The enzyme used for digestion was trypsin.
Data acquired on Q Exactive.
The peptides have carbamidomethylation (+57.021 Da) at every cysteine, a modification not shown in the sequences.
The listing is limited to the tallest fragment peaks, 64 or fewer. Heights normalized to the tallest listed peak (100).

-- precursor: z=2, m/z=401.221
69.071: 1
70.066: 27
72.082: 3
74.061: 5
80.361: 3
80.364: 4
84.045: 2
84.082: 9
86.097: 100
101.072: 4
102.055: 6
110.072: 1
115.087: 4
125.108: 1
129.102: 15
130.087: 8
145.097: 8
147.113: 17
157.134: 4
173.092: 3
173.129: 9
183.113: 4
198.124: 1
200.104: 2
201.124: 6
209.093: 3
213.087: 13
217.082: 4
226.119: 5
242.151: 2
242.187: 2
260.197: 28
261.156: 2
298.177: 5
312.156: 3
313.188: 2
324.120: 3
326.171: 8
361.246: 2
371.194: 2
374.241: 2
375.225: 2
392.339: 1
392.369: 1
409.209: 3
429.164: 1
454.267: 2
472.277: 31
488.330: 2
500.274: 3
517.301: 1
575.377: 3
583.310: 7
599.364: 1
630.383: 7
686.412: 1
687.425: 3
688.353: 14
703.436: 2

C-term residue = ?
K = lysine.

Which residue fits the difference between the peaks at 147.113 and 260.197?
Delta = 113.084; match: leucine or isoleucine (L/I) (residue mass 113.084).

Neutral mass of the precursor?
800.427 Da, calculated as (m/z − 1.00728) × 2.

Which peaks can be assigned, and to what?
- 147.113: y1 +K
- 260.197: y2 +I
- 375.225: y3 +D
- 472.277: y4 +P
- 688.353: y6 +SE
- 201.124: b2 +LS
- 129.102: y1-H2O
- 130.087: y1-NH3
- 242.187: y2-H2O
- 454.267: y4-H2O
- 583.310: y5-H2O
- 183.113: b2-H2O
- 312.156: b3-H2O
- 409.209: b4-H2O
- 173.129: a2
- 213.087: int PD
- 217.082: int SE
- 326.171: int PDI
- 429.164: int SEPD
- 70.066: imm. P
- 84.045: imm. E-H2O
- 84.082: imm. K-NH3
- 86.097: imm. L/I
- 102.055: imm. E

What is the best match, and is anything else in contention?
{"LSEPDIK": 0.99}